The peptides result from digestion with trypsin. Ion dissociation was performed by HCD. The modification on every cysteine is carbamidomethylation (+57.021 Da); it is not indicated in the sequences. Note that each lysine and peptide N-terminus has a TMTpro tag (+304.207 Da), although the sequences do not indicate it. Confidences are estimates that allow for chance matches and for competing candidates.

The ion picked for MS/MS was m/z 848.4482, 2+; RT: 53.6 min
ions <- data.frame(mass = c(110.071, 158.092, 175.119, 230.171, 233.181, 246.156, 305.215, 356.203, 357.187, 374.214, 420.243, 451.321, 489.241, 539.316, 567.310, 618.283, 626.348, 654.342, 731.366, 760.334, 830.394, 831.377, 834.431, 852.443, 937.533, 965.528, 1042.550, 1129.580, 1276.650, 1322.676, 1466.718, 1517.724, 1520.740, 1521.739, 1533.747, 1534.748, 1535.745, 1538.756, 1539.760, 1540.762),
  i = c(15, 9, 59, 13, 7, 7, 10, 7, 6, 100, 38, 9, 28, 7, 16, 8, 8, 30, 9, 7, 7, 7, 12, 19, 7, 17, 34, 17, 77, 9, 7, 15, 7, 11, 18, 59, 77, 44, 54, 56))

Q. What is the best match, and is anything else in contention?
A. DFSPTIIEDQAR (99%)

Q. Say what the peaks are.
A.
y1-NH3 158.092
y1 175.119
y2 246.156
whole tag 305.215
y3-H2O 356.203
y3-NH3 357.187
y3 374.214
b1 420.243
y4 489.241
a2 539.316
b2 567.310
y5 618.283
a3 626.348
b3 654.342
y6 731.366
b5-H2O 834.431
b5 852.443
a6 937.533
b6 965.528
y9 1042.550
y10 1129.580
y11 1276.650
b9 1322.676

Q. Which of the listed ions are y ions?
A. y1, y2, y3, y4, y5, y6, y9, y10 and y11.

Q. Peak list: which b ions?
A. b1, b2, b3, b5, b6 and b9.